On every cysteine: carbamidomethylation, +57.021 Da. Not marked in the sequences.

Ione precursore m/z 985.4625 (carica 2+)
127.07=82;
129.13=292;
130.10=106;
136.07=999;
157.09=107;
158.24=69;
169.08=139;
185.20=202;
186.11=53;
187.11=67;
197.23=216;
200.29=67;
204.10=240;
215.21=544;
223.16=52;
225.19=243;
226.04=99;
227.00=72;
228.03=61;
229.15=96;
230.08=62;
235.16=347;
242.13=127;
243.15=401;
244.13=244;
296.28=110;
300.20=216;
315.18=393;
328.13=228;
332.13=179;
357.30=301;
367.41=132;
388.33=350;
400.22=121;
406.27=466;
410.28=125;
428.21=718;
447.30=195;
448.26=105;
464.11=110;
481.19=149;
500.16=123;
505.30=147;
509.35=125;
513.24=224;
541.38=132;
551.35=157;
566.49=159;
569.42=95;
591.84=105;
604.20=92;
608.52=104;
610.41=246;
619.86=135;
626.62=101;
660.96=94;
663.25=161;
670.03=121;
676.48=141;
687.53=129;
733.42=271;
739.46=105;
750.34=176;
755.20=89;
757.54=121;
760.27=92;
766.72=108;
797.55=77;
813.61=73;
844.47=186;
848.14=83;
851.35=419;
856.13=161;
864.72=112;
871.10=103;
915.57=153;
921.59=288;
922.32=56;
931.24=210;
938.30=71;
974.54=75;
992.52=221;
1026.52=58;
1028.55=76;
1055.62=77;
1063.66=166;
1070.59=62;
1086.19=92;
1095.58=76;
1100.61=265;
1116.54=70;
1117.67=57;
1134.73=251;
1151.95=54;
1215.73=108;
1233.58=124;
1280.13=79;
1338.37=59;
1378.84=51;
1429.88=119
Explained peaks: 204.10: y2+ +GK | 447.30: y4+ +DK | 610.41: y5+ +Y | 757.54: y6+ +F | 844.47: y7+ +S | 915.57: y8+ +A | 1100.61: y10+ +NA | 1215.73: y11+ +D | 608.52: y11++ | 733.42: y13++ +SY | 864.72: y15++ +YV | 243.15: b2+ +EI | 406.27: b3+ +Y | 505.30: b4+ +V | 1055.62: b9+ | 129.13: y1-H2O+ | 187.11: y2-NH3+ | 739.46: y6-H2O+ | 225.19: b2-H2O+ | 388.33: b3-H2O+ | 215.21: a2+ | 136.07: imm. Y
Top hit: EIYVSYDNAASFYDKGK (confident)
Modifications: none | Chemical formula: C90H128N20O30 | Mass error: -0.0 ppm | Protein: chitinase (FOXG_10034, A0A0J9VDI4) | Residues: 367-383 | Organism: Fusarium oxysporum

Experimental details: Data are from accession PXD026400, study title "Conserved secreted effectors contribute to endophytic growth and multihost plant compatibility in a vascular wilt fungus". This one is from Fusarium oxysporum f. sp. lycopersici 4287. Sample details: strain: 4287; extract: secreted proteins, 3 kDa cutoff concentrate, in-gel trypsin digest. The digesting enzyme was trypsin. Mass spectrometer used: LTQ Orbitrap Elite. Fragments were measured at unit resolution, so match them within 0.5 m/z.